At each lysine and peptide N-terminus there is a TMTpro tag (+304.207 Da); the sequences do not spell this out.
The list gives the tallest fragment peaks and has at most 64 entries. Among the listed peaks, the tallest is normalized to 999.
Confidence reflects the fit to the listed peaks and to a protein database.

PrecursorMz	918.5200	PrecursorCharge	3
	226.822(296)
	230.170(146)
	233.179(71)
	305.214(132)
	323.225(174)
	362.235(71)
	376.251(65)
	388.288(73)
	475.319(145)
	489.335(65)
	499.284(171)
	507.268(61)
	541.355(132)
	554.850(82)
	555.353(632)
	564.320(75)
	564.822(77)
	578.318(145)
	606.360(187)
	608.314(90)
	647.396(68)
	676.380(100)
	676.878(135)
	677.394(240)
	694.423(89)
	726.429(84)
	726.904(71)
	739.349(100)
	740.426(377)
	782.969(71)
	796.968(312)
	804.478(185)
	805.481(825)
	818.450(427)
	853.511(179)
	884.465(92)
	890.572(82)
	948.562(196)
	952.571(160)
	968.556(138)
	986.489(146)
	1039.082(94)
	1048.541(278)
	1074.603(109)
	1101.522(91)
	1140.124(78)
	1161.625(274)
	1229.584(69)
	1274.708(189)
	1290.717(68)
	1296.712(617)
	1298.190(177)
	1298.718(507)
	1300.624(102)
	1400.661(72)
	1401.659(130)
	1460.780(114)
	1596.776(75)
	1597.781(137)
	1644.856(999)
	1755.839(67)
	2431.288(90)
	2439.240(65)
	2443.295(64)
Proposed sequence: GLMAKPSGEIIETPITANFR
Reliability: secure, 99%
Elemental formula: C111[13C]14H207N27[15N]4O35S; Monoisotopic mass: 2752.5443 Da; Mass error: -2.2 ppm; Bond coverage: 12 of 19; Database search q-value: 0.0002; Observed mass: 2752.538 Da
Interpreted peaks: 507.268 is y4, 608.314 is y5, 818.450 is y7, 1048.541 is y9, 1161.625 is y10, 1274.708 is y11, 1460.780 is y13, 1644.856 is y15, 1039.082 is y16++, 1074.603 is y17++, 1140.124 is y18++, 362.235 is b1, 475.319 is b2, 606.360 is b3, 677.394 is b4, 555.353 is b5++, 647.396 is b7++, 740.426 is b9++, 796.968 is b10++, 853.511 is b11++, 968.556 is b13++, 305.214 is whole tag

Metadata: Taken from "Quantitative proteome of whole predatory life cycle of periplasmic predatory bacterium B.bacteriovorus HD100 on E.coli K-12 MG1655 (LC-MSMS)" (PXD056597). Source organism: Bdellovibrio bacteriovorus HD100. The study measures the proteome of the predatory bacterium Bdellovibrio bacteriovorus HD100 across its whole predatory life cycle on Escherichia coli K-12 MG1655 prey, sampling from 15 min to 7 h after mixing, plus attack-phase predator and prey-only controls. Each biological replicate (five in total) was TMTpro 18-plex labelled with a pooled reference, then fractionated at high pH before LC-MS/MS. The sample: strain: HD100 and K-12 MG1655; material: cell pellet; genotype: wild type; medium: Ca/HEPES buffer. The protease here was trypsin. Spectra from Orbitrap Fusion Lumos.